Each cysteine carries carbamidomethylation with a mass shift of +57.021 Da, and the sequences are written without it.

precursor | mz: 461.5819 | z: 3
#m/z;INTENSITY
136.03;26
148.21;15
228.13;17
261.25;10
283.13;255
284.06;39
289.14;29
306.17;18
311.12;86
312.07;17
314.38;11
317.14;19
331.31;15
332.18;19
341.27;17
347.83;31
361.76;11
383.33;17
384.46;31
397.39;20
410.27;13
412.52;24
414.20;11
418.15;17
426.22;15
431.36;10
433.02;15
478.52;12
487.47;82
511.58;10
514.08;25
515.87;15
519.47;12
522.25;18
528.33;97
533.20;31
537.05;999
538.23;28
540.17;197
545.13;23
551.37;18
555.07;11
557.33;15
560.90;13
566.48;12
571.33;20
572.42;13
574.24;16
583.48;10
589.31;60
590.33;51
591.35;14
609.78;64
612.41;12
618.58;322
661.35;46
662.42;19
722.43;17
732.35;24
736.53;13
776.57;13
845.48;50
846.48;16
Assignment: FYVKLAAEKNAE [confident, 99%]
Calculated monoisotopic mass: 1381.7242 Da; Explained intensity: 61%; Cleavages seen: 6 of 11; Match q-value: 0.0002; Taxon: Schizosaccharomyces pombe; Residues whose order the peaks leave open: F1-Y2, E8-E12
Annotated peaks:
661.35 → y6
732.35 → y7
845.48 → y8
487.47 → y9(2+)
537.05 → y10(2+)
311.12 → b2
397.39 → b7(2+)
283.13 → a2
618.58 → y11(2+) or b11(2+)
136.03 → immonium Y
662.42 → y6 M+1
846.48 → y8 M+1

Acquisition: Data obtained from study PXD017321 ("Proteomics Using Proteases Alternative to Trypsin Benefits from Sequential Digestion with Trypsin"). The origin of the sample is Schizosaccharomyces pombe OY26. Data were collected with CID fragmentation on LTQ Orbitrap Elite. MS2 resolution: low (0.5 m/z tolerance).